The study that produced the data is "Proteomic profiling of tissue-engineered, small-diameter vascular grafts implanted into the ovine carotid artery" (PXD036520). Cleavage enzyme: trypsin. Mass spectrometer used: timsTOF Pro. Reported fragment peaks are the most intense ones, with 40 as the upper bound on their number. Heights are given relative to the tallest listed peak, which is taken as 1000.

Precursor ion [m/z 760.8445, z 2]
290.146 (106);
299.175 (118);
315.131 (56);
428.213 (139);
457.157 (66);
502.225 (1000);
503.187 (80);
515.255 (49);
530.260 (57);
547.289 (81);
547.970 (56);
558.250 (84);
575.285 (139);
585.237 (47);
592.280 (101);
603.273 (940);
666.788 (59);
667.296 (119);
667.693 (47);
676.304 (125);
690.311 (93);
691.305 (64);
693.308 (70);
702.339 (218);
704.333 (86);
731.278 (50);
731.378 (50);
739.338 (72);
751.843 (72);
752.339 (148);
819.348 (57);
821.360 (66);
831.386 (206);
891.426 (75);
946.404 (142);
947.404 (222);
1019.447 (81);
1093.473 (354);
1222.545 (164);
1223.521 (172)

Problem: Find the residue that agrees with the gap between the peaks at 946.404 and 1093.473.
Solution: The residue mass of phenylalanine (F) is 147.068, which matches the gap of 147.069.

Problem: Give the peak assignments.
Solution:
y2	290.146
y4	502.225
y5	603.273
y6	702.339
y7	831.386
y8	946.404
y9	1093.473
y10	1222.545
b3	299.175
b4	428.213
b5	575.285
b6	690.311
b7	819.348
y11-18(2+)	666.788
b5-17	558.250
a5	547.289
precursor-18(2+)	751.843
precursor-17(2+)	752.339
GQE internal	315.131

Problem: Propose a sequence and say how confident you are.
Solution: LGQEFDEVTPDDR (0.99)